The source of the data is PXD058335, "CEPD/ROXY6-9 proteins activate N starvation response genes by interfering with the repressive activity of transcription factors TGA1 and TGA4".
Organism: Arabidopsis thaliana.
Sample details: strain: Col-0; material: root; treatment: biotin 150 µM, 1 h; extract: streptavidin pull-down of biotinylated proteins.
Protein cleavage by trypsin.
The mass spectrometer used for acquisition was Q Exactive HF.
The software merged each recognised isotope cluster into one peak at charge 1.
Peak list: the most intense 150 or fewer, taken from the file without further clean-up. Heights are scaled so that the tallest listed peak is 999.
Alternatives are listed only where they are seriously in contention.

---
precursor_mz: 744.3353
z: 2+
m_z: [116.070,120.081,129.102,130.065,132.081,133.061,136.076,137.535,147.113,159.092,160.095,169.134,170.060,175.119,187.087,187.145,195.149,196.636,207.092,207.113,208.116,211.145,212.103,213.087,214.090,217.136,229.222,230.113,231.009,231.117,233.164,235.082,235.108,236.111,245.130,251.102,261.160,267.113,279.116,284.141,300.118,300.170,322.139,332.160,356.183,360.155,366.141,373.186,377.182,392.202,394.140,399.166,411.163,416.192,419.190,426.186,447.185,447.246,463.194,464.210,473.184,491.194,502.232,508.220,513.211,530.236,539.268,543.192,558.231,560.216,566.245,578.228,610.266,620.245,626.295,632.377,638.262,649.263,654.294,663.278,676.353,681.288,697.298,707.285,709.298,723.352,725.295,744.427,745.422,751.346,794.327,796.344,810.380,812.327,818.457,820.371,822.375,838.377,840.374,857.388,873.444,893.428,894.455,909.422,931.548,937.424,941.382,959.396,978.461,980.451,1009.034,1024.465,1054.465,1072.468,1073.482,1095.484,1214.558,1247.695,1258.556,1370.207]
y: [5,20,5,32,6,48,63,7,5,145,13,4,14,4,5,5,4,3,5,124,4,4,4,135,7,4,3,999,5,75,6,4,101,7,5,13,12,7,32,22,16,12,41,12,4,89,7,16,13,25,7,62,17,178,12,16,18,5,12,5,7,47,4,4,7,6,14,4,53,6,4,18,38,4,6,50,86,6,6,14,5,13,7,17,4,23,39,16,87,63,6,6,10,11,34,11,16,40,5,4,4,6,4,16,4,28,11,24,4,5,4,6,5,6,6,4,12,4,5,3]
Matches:
  AYSPDFMFIWPN	0.99
Formula: C73H94N14O18S | Theoretical neutral mass: 1486.6591 Da | Share of listed intensity explained: 75% | Cleavages seen: 9 of 11 | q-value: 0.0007 | Cleavage: one end was not made by the enzyme
Ion assignments:
y1 133.061
y2 230.113
y3 416.192
b2 235.108
b3 322.139
b4 419.190
b6 681.288
b7 812.327
b8 959.396
b10 1258.556
y2-H2O 212.103
y2-NH3 213.087
y3-NH3 399.166
y7-NH3 937.424
b6-H2O 663.278
b8-H2O 941.382
b9-H2O 1054.465
a2 207.113
FI-CO internal 233.164
YS internal 251.102
FI internal 261.160
FM internal 279.116
WP internal 284.141
SPD internal 300.118
IW internal 300.170
PDF internal 360.155
MFI internal 392.202
DFM internal 394.140
FMF internal 426.186
SPDF internal 447.185
PDFM internal 491.194
FMFI internal 539.268
PDFMF internal 638.262
PDFMFI internal 751.346
F immonium 120.081
Y immonium 136.076
W immonium 159.092
W immonium isotope 160.095
a2 isotope 208.116
y2-NH3 isotope 214.090
y2 isotope 231.117
b2 isotope 236.111